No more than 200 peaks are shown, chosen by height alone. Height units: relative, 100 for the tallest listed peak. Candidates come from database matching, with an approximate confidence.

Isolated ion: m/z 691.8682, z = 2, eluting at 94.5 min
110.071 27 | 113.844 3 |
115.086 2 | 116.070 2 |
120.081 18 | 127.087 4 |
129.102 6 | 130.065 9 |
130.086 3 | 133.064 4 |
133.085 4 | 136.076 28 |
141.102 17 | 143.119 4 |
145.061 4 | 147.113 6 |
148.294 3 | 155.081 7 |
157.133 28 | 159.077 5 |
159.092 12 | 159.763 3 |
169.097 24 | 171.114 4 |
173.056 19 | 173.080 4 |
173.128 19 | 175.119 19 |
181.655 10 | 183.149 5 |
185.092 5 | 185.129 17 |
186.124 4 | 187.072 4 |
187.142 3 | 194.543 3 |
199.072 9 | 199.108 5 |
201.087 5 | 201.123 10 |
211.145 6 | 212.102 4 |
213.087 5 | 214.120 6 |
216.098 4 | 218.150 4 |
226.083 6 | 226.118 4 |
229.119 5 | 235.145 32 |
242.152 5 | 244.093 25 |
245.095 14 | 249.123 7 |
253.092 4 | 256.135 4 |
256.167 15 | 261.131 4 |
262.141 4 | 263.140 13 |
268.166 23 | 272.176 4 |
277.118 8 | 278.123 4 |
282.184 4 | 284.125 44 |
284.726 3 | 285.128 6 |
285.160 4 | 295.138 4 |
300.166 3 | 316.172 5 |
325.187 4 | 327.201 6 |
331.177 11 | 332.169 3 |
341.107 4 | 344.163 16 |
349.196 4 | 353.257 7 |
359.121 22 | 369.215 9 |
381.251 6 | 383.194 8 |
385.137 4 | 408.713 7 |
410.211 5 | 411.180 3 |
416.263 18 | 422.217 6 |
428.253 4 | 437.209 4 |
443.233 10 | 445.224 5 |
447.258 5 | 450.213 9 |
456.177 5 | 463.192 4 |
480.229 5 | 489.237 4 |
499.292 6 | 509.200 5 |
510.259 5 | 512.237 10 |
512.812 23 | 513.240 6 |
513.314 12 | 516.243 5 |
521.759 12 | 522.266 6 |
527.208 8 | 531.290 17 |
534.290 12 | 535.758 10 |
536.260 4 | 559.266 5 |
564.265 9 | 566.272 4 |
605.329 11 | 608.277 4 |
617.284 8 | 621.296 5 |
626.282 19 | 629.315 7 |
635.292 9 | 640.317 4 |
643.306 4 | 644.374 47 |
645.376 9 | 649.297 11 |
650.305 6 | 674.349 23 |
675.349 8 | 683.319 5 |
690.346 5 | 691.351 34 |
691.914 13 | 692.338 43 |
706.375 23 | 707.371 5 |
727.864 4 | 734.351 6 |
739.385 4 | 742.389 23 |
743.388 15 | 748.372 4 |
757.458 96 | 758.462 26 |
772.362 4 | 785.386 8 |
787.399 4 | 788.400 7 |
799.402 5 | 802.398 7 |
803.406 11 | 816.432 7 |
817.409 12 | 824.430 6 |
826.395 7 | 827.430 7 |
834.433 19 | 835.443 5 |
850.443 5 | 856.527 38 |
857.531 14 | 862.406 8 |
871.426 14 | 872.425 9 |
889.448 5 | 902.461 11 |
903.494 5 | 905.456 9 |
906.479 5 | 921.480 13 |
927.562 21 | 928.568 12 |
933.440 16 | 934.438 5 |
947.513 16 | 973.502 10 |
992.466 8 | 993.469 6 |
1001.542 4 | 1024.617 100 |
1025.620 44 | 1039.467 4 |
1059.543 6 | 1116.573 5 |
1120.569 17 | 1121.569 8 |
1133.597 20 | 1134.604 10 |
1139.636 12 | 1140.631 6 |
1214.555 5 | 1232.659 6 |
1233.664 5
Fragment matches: 175.12 [y_1] | 416.26 [y_3] | 531.29 [y_4] | 644.37 [y_5] | 757.46 [y_6] | 856.53 [y_7] | 927.56 [y_8] | 1024.62 [y_9] | 512.81 [y_9++] | 1139.64 [y_10] | 173.06 [b_2] | 244.09 [b_3] | 359.12 [b_4] | 456.18 [b_5] | 527.21 [b_6] | 626.28 [b_7] | 226.08 [b_3-H2O] | 341.11 [b_4-H2O] | 509.20 [b_6-H2O] | 834.43 [b_9-H2O] | 145.06 [a_2] | 216.10 [a_3] | 268.17 [internal PAV] | 284.13 [internal ADP] | 381.25 [internal PAVI] | 383.19 [internal DPAV] | 285.13 [internal ADP isotope] | 513.31 [y_9++ isotope] | 645.38 [y_5 isotope] | 758.46 [y_6 isotope] | 835.44 [b_9-H2O isotope] | 857.53 [y_7 isotope] | 928.57 [y_8 isotope] | 1025.62 [y_9 isotope] | 1140.63 [y_10 isotope]
Assignment: DGADPAVIIDQLR, 0.99
Modifications: none
Chemical formula: C59H99N17O21
Share of listed intensity explained: 36%
Cleavages seen: 10 of 12
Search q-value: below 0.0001
From protein: Probable conserved ATP-binding protein ABC transporter (Rv1687c, O33189)
Protein positions: 12-24
Order not fixed by the main ion series: D1-G2, Q11-L12
Probably co-isolated: ALAAATPM[+15.9949]VVWLQTASTQAK, 3+, precursor 692.04. Ions: 147.11 [y_1] | 185.13 [b_2] | 218.15 [y_2] | 256.17 [b_3] | 327.20 [b_4] | 447.26 [y_4] | 499.29 [b_6] | 534.29 [y_5] | 605.33 [y_6] | 706.38 [y_7] | 947.51 [y_9] | 1133.60 [y_10] | 1232.66 [y_11]

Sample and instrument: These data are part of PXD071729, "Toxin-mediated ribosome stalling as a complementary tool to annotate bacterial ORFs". Organism of origin: Mycobacterium tuberculosis H37Rv. The enzyme used for digestion was trypsin. The instrument was Orbitrap Eclipse.